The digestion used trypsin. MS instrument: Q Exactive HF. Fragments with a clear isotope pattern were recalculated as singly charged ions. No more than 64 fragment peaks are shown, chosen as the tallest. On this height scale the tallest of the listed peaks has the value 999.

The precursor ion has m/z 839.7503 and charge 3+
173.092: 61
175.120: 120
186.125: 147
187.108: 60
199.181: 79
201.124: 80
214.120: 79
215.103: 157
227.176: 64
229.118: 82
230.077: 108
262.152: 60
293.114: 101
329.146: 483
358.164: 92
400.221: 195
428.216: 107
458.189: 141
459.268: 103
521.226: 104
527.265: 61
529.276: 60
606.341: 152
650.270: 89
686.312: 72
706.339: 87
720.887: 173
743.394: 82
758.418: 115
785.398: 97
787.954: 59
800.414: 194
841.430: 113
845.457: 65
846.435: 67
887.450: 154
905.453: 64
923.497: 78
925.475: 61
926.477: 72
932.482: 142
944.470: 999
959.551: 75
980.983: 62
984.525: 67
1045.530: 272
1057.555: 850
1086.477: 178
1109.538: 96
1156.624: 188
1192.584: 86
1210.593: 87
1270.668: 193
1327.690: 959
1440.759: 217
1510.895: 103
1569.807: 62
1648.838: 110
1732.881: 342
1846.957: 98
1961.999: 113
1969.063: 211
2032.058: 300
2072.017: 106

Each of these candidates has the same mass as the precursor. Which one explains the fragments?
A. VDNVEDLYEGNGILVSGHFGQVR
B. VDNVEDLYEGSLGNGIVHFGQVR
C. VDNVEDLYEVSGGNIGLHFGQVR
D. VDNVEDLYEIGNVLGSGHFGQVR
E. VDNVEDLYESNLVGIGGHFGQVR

D = VDNVEDLYEIGNVLGSGHFGQVR. b and y ions with a match: 17 for A, 15 for B, 15 for C, 23 for D and 16 for E.

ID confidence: 99%
Marked peaks:
m/z 175.12: y1
m/z 459.27: y4
m/z 606.34: y5
m/z 743.39: y6
m/z 800.41: y7
m/z 887.45: y8
m/z 944.47: y9
m/z 1057.56: y10
m/z 529.28: y10²⁺
m/z 1156.62: y11
m/z 1270.67: y12
m/z 1327.69: y13
m/z 1440.76: y14
m/z 720.89: y14²⁺
m/z 1569.81: y15
m/z 785.40: y15²⁺
m/z 1732.88: y16
m/z 923.50: y17²⁺
m/z 980.98: y18²⁺
m/z 1045.53: y19²⁺
m/z 215.10: b2
m/z 329.15: b3
m/z 428.22: b4
m/z 926.48: y9-H2O
m/z 2072.02: y19-H2O
m/z 187.11: a2
m/z 400.22: a4
m/z 186.13: int. NV-CO
m/z 201.12: int. VE-CO
m/z 214.12: int. NV
m/z 229.12: int. VE
m/z 230.08: int. DN
m/z 293.11: int. YE
m/z 358.16: int. EDL
m/z 458.19: int. DNVE
m/z 521.23: int. EDLY